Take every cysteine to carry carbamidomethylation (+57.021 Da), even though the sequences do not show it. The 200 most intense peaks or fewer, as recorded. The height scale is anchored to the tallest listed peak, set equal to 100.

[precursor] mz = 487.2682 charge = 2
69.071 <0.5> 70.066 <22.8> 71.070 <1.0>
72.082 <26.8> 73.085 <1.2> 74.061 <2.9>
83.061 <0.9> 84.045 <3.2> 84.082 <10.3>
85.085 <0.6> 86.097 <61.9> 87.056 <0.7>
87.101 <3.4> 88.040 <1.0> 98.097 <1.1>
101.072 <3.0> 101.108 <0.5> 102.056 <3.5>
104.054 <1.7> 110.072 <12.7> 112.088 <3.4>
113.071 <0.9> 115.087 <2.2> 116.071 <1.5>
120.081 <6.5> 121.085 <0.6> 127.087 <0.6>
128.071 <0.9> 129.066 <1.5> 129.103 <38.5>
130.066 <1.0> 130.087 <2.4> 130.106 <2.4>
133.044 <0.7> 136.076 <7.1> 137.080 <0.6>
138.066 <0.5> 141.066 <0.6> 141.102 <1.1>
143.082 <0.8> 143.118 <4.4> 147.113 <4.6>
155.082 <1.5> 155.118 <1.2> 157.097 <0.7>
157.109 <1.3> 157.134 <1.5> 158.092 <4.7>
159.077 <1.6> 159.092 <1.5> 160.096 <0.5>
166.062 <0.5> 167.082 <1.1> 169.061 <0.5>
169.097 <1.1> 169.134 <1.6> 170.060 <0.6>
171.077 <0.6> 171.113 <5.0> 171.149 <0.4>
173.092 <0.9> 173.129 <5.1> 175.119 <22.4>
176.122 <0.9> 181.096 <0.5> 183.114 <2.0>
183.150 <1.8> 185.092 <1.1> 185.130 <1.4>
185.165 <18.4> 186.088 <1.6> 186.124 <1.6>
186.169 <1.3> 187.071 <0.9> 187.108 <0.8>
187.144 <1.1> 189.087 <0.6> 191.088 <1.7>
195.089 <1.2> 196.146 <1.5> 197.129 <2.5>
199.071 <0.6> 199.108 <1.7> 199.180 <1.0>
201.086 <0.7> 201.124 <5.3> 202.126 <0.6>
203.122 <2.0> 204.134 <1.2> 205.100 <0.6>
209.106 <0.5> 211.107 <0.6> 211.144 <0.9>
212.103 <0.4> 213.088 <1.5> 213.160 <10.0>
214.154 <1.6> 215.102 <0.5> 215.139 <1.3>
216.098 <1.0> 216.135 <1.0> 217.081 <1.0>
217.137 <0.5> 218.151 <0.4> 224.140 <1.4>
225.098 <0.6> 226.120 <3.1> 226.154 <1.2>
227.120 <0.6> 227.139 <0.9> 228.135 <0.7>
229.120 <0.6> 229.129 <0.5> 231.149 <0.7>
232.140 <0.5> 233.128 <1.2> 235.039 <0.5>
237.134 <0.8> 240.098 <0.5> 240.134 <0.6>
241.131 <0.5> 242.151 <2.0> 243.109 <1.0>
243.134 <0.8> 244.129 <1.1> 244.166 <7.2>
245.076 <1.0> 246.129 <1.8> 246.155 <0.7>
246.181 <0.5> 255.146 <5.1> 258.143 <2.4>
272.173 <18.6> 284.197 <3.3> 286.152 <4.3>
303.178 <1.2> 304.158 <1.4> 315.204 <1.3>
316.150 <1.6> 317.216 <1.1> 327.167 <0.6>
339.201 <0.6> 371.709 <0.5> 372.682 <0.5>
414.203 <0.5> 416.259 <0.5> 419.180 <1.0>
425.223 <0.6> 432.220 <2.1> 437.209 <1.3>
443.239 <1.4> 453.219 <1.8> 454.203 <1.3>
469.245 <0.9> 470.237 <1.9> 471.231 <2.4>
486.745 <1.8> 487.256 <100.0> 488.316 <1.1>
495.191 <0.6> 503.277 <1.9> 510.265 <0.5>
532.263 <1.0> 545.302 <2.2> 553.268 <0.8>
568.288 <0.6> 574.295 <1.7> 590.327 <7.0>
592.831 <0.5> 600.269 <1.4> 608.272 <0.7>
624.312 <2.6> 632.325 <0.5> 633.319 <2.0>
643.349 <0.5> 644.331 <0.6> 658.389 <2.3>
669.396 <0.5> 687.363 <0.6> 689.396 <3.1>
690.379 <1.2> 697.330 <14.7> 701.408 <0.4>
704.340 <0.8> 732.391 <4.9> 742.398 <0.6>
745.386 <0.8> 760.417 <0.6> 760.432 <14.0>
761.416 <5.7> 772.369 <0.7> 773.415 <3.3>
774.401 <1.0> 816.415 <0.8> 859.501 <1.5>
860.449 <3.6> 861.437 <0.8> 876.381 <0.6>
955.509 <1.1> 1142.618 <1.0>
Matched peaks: 175.119 is y1+ +R, 304.158 is y2+ +E, 432.220 is y3+ +Q, 545.302 is y4+ +I, 658.389 is y5+ +L, 773.415 is y6+ +D, 860.449 is y7+ +S, 201.124 is b2+ +LS, 316.150 is b3+ +D, 157.109 is y1-H2O+, 158.092 is y1-NH3+, 286.152 is y2-H2O+, 183.114 is b2-H2O+, 173.129 is a2+, 84.045 is Imm-E-H2O, 86.097 is Imm-L/I, 88.040 is Imm-D, 101.072 is Imm-Q, 102.056 is Imm-E, 112.088 is Imm-R-NH3, 87.101 is Imm-L/I iso1, 176.122 is y1+ iso1, 202.126 is b2+ iso1
First choice: LSDLIQER
Confidence in the match: high
Close rivals: -
Calculated monoisotopic mass: 972.5240 Da
Precursor mass error: -2.2 ppm
Explained intensity: 22%
Bonds covered: 7 of 7
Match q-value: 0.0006
Protein's organism: Streptomyces rimosus
Precursor neutral mass: 972.522 Da
Order taken from the database: none

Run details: Sample source (organism): Streptomyces rimosus subsp. rimosus. Sample conditions: material: cells. The proteins were cleaved with trypsin. Spectra were acquired on Q Exactive HF. Processing: isotope clusters collapsed and converted to charge 1; other peaks left as measured.